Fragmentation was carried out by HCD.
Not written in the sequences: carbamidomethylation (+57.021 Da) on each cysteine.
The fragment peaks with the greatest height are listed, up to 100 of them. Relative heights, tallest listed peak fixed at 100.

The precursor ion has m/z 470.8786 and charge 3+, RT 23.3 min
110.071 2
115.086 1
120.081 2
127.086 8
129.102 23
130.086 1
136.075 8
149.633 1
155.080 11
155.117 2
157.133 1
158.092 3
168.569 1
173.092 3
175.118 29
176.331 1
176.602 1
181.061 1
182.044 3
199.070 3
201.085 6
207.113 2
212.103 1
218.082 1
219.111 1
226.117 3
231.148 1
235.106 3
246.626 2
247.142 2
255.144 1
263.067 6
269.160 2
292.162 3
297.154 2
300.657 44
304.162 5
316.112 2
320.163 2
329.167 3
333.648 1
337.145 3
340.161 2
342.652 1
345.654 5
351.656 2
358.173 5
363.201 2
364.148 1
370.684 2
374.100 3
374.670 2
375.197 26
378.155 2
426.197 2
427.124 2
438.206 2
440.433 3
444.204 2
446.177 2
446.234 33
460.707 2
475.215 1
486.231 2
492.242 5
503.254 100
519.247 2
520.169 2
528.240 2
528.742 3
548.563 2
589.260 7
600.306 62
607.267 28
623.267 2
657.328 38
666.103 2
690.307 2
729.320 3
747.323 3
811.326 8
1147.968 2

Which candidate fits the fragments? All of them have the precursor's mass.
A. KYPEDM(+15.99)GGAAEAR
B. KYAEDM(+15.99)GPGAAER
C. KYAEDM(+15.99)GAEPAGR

Option B: KYAEDM(+15.99)GPGAAER. Matched b and y fragment ions: 4 for A, 15 for B and 11 for C.

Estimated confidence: high
Fragment matches: 175.118 = y1+, 304.162 = y2+, 375.197 = y3+, 446.234 = y4+, 503.254 = y5+, 600.306 = y6+, 300.657 = y6++, 657.328 = y7+, 329.167 = y7++, 292.162 = b2+, 363.201 = b3+, 492.242 = b4+, 246.626 = b4++, 607.267 = b5+, 811.326 = b7+, 158.092 = y1-NH3+, 358.173 = y3-NH3+, 486.231 = y5-NH3+, 320.163 = y7-H2O++, 475.215 = b4-NH3+, 589.260 = b5-H2O+, 690.307 = b6-CH4SO+, 747.323 = b7-CH4SO+, 446.177 = b8-NH3++, 127.086 = internal GP-CO, 155.080 = internal GP, 173.092 = internal AE-CO, 201.085 = internal AE, 207.113 = internal YA-CO, 212.103 = internal GPG, 226.117 = internal PGA, 235.106 = internal YA, 263.067 = internal DM(+15.99), 297.154 = internal PGAA, 316.112 = internal AED, 364.148 = internal YAE, 426.197 = internal PGAAE, 136.075 = imm Y